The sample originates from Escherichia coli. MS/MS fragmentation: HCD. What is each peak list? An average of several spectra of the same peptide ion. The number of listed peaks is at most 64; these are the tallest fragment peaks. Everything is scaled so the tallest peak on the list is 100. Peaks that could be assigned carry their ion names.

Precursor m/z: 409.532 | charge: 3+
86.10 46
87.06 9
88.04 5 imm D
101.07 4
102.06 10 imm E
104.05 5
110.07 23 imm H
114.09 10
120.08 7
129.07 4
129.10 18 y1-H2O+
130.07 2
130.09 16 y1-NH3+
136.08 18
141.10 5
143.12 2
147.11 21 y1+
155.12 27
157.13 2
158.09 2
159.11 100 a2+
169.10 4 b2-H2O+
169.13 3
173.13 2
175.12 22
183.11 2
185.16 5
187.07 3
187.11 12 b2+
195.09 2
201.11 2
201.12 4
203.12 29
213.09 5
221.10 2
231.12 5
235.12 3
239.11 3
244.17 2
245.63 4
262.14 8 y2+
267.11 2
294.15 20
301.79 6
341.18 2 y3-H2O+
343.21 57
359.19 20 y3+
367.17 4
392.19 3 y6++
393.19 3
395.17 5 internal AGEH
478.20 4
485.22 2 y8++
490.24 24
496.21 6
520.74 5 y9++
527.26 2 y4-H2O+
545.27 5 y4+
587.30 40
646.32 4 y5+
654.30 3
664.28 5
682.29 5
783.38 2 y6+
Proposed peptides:
- SVAGEHTWPDK, 99%
PTMs: none; Chemical formula: C54H79N15O18; Monoisotopic mass: 1225.5728 Da; Matched intensity: 39%; Backbone bonds with an ion: 8 of 10; Protein's organism: Escherichia coli